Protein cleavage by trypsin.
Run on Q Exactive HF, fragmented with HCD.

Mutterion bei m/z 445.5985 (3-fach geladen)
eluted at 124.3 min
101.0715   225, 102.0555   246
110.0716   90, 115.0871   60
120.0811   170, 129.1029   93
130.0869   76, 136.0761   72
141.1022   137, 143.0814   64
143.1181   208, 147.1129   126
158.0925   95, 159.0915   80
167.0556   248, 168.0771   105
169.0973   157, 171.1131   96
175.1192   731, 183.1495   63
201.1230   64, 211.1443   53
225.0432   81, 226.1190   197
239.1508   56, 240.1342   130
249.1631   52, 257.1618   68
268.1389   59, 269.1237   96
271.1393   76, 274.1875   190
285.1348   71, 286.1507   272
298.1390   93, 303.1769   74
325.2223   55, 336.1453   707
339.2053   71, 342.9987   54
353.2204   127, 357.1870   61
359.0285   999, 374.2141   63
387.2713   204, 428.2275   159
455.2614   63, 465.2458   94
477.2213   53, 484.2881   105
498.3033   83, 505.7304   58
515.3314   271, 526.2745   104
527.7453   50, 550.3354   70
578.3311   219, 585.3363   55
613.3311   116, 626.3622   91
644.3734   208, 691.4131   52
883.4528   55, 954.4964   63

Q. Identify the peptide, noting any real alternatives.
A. {"LPQPAAIEQIVR": "very strong, 99%"}

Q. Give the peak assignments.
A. imm(Q) = 101.0715, imm(E) = 102.0555, y_1-NH3 = 158.0925, y_1 = 175.1192, a_2 = 183.1495, b_2 = 211.1443, internal PAA = 240.1342, y_2-NH3 = 257.1618, y_2 = 274.1875, b_3 = 339.2053, internal PAAI = 353.2204, y_3 = 387.2713, internal PQPAA = 465.2458, y_4-NH3 = 498.3033, y_4 = 515.3314, a_6 = 550.3354, b_6 = 578.3311, y_5-H2O = 626.3622, y_5 = 644.3734, b_7 = 691.4131

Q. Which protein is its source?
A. Membrane protein BRI3 (CELE_F11G11.5, P91245, Caenorhabditis elegans), residues 137 to 148.

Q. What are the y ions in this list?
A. y1, y2, y3, y4 and y5.

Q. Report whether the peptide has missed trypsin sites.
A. No, none.

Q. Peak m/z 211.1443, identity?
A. The m/z 211.1443 peak is b_2, meaning the first 2 residues (LP), charge 1+.